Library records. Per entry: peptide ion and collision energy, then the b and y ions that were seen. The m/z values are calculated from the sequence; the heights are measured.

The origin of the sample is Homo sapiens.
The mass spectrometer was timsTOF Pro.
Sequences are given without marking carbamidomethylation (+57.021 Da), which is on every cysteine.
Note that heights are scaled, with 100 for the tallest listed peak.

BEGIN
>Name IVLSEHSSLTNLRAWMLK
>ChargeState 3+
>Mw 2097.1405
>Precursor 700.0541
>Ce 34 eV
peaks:
1. 213.160, 87 b2
2. 326.244, 33 b3
3. 591.312, 57 b11 2+
4. 679.377, 100 b6
5. 710.392, 46 y12 2+
6. 761.423, 50 b14 2+
7. 804.455, 11 y6
8. 853.441, 58 b8
9. 886.959, 98 y15 2+
10. 943.501, 43 y16 2+
11. 993.035, 75 y17 2+
12. 1556.837, 26 y13
END

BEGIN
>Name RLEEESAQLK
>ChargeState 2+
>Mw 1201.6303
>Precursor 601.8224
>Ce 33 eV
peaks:
1. 260.197, 52 y2
2. 270.192, 26 b2
3. 388.255, 29 y3
4. 399.235, 15 b3
5. 459.293, 31 y4
6. 528.278, 30 b4
7. 546.325, 30 y5
8. 657.320, 65 b5
9. 675.367, 6 y6
10. 744.352, 85 b6
11. 804.410, 20 y7
12. 815.389, 66 b7
13. 943.448, 100 b8
14. 1046.536, 6 y9
15. 1056.532, 44 b9
END

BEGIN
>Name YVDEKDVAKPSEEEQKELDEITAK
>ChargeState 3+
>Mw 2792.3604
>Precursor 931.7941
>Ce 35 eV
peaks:
1. 432.282, 26 y4
2. 507.209, 100 b4
3. 561.324, 80 y5
4. 587.819, 48 y10 2+
5. 635.304, 57 b5
6. 676.351, 11 y6
7. 750.330, 25 b6
8. 849.399, 52 b7
9. 874.405, 48 b15 2+
10. 918.478, 49 y8
11. 937.473, 29 y16 2+
12. 938.452, 70 b16 2+
13. 972.992, 50 y17 2+
14. 1046.573, 33 y9
15. 1048.531, 51 b9
16. 1117.029, 27 b19 2+
17. 1144.087, 59 y20 2+
18. 1238.092, 33 b21 2+
END

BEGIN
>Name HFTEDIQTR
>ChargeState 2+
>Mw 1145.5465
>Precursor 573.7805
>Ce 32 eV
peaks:
1. 276.167, 11 y2
2. 285.135, 48 b2
3. 386.182, 10 b3
4. 404.225, 16 y3
5. 515.225, 8 b4
6. 517.309, 49 y4
7. 630.252, 14 b5
8. 632.336, 24 y5
9. 743.336, 15 b6
10. 761.379, 8 y6
11. 862.427, 100 y7
12. 871.394, 7 b7
13. 972.442, 7 b8
14. 1009.495, 37 y8
END

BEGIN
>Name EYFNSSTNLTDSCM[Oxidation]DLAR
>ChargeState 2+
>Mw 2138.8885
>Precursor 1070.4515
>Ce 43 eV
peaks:
1. 293.113, 97 b2
2. 359.240, 48 y3
3. 440.182, 62 b3
4. 474.267, 51 y4
5. 554.225, 26 b4
6. 621.302, 100 y5
7. 641.257, 71 b5
8. 728.289, 58 b6
9. 781.333, 52 y6
10. 829.336, 12 b7
11. 868.365, 35 y7
12. 943.379, 62 b8
13. 983.392, 22 y8
14. 1056.463, 61 b9
15. 1084.440, 77 y9
16. 1197.524, 45 y10
17. 1272.538, 24 b11
18. 1311.567, 58 y11
19. 1412.615, 53 y12
20. 1499.646, 28 y13
END

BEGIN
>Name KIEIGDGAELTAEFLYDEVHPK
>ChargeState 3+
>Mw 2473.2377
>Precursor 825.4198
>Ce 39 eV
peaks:
1. 244.166, 29 y2
2. 371.229, 21 b3
3. 381.224, 48 y3
4. 444.217, 11 y7 2+
5. 457.235, 26 b9 2+
6. 480.293, 20 y4
7. 484.313, 34 b4
8. 500.759, 27 y8 2+
9. 513.777, 27 b10 2+
10. 541.334, 5 b5
11. 564.301, 23 b11 2+
12. 574.293, 27 y9 2+
13. 599.819, 29 b12 2+
14. 609.336, 9 y5
15. 638.814, 25 y10 2+
16. 656.361, 22 b6
17. 664.341, 28 b13 2+
18. 674.333, 32 y11 2+
19. 713.383, 32 b7
20. 724.362, 94 y6
21. 724.856, 11 y12 2+
22. 737.875, 25 b14 2+
23. 784.420, 68 b8
24. 794.417, 17 b15 2+
25. 887.426, 100 y7
26. 913.463, 49 b9
27. 995.973, 27 y18 2+
28. 1000.510, 29 y8
29. 1026.547, 52 b10
30. 1116.047, 10 b20 2+
31. 1117.037, 22 y20 2+
32. 1127.594, 15 b11
33. 1147.578, 30 y9
34. 1276.621, 44 y10
35. 1327.674, 31 b13
36. 1347.658, 11 y11
37. 1448.706, 11 y12
END

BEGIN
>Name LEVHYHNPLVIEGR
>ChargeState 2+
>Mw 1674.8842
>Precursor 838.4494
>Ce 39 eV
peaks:
1. 232.140, 26 y2
2. 243.134, 35 b2
3. 342.202, 31 b3
4. 361.183, 26 y3
5. 474.267, 56 y4
6. 479.261, 84 b4
7. 573.336, 40 y5
8. 642.325, 100 b5
9. 686.420, 27 y6
10. 779.383, 24 b6
11. 783.472, 82 y7
12. 893.426, 21 b7
13. 897.515, 47 y8
14. 990.479, 21 b8
15. 1034.574, 29 y9
16. 1103.563, 36 b9
17. 1197.637, 20 y10
18. 1202.632, 12 b10
19. 1315.716, 14 b11
20. 1334.696, 6 y11
21. 1444.758, 35 b12
END

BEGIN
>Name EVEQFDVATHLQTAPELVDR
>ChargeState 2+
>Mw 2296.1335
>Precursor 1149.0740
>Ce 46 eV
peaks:
1. 486.219, 77 b4
2. 631.341, 100 y5
3. 728.394, 82 y6
4. 748.315, 53 b6
5. 799.431, 42 y7
6. 900.479, 92 y8
7. 918.420, 15 b8
8. 1019.468, 42 b9
9. 1141.621, 14 y10
10. 1156.527, 14 b10
11. 1397.670, 18 b12
12. 1549.833, 29 y14
END